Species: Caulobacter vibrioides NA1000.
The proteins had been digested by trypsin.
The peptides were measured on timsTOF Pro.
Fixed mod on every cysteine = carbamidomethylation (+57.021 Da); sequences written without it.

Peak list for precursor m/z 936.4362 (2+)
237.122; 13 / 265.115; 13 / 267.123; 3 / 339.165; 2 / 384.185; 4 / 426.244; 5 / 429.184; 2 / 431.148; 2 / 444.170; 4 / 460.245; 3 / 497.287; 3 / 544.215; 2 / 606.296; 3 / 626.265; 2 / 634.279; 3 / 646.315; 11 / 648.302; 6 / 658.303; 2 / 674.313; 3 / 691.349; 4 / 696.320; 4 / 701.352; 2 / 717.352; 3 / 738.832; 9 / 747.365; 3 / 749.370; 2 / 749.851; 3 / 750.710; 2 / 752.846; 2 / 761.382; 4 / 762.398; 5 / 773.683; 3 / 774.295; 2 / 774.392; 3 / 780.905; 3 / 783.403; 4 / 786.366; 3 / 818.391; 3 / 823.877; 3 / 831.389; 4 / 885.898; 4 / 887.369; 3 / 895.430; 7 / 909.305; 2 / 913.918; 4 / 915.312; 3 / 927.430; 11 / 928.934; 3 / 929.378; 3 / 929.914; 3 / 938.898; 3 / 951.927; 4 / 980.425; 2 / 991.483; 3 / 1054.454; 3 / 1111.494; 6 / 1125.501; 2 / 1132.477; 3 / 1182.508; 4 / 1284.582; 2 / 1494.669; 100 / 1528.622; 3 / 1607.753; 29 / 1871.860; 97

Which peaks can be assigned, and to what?
460.245 y4
646.315 y6 +GE
747.365 y7 +T
1054.454 y9 +CF
1111.494 y10 +G
1182.508 y11 +A
1494.669 y14 +PNT
1607.753 y15 +L
885.898 y16(2+) +Y
265.115 b2 +TY
761.382 b7
818.391 b8 +G
1125.501 b10 +CF
738.832 y14-H2O(2+)
237.122 a2
927.430 precursor-H2O(2+)
1871.860 precursor
384.185 int(PNTA)

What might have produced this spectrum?
TYLPNTAGCFTGEDAVR
Confidence: 0.99
Lower-ranked matches: nothing close